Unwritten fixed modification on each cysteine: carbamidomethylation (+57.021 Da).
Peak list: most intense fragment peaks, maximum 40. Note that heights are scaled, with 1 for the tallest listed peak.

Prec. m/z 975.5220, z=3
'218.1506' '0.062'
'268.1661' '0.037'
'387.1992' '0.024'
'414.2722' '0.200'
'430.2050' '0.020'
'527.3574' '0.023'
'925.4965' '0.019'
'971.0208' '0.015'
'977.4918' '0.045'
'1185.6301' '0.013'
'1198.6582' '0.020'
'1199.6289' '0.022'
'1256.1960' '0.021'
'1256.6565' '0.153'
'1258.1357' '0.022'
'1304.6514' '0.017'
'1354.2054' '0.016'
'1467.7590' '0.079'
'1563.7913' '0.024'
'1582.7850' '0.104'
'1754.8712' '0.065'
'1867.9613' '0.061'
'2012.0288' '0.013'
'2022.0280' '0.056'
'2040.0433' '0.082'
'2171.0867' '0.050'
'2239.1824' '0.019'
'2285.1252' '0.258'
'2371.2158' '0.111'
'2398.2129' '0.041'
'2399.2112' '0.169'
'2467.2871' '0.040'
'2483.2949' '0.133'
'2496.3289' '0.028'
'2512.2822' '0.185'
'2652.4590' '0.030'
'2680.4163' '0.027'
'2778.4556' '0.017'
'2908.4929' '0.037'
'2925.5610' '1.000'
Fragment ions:
- y2 +AK, 218.1506
- y4 +PV, 414.2722
- y5 +L, 527.3574
- b4, 430.2050
- b11, 1198.6582
- b14 +PGD, 1467.7590
- b15 +D, 1582.7850
- b17 +TA, 1754.8712
- b18 +L, 1867.9613
- b20 +AT, 2040.0433
- b21 +M, 2171.0867
- b22 +N, 2285.1252
- b23 +I, 2398.2129
- b26^2 +LPV, 1354.2054
- b27 +A, 2778.4556
- b20-H2O, 2022.0280
- int(PVA), 268.1661
ID: SADRPSTITLRPGDDTALATMNILPVAK - confident, 99%
Modifications: none | Error: +0.2 ppm | Share of listed intensity explained: 35% | Cleavages seen: 13 of 27 | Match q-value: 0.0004 | Organism: Streptomyces rimosus | Observed mass: 2923.544 Da | Order not fixed by the main ion series: S1-R4, P5-R11, P12-D14, T16-A17, A19-T20, P25-V26

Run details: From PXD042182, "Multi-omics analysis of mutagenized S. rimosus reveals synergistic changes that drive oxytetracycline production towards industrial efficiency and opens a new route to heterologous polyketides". The sample analysed here came from Streptomyces rimosus subsp. rimosus. Sample conditions: material: cells. Protease: trypsin. For these measurements the instrument was Q Exactive HF. Note that fragments of known charge are reported as if singly charged.